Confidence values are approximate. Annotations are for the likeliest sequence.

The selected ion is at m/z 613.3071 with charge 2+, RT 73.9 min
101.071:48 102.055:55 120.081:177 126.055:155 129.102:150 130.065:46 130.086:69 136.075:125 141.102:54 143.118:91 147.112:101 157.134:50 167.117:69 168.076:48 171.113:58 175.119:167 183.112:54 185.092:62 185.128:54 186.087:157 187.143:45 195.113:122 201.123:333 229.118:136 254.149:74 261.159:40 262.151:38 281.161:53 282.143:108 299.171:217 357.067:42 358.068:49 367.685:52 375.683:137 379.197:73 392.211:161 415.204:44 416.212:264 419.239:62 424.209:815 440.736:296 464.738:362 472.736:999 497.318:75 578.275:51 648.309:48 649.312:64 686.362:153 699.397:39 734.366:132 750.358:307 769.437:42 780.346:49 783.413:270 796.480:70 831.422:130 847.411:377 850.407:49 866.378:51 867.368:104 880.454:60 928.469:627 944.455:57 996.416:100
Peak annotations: y1 +R = 175.119; y3 +PF = 419.239; y6 +PSM[Oxidation] = 750.358; y6++ = 375.683; y7 +P = 847.411; y7++ = 424.209; y8 +P = 944.455; y8++ = 472.736; b3 +[Gln->pyro-Glu]-QGI = 282.143; b4 +P = 379.197; y6-CH4SO = 686.362; y7-CH4SO = 783.413; y7-CH4SO++ = 392.211; y7-H2O++ = 415.204; y8-CH4SO++ = 440.736; a3 = 254.149; immonium Q = 101.071; immonium F = 120.081
Peptide candidates:
- [Gln->pyro-Glu]-QGIPPPSM[Oxidation]PFR	probable, 95%
Elemental formula: C56H84N14O15S | Error: +2.9 ppm | Backbone bonds with an ion: 5 of 10 | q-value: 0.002 | From protein: Ricin B lectin domain-containing protein (AXG93_4079s1000, A0A176VUP4) | Residues: 237-247 | Taxon: Marchantia polymorpha | Precursor neutral mass: 1224.600 Da

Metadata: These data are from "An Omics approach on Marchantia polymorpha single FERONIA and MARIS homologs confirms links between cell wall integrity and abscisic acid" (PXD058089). The material is from Marchantia polymorpha. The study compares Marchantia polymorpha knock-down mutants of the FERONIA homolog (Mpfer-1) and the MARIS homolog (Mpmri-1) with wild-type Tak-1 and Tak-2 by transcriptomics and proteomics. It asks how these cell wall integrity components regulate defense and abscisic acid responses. Conditions of this sample: run type: fraction series; material: thallus with rhizoids; pooled conditions: Tak-1, Tak-2, Mpfer-1, Mpmri-1; extract: strong cation exchange fractionation; fraction: SCX fraction 5. Enzyme: trypsin. Fragmentation by HCD; spectra measured on Q Exactive Plus.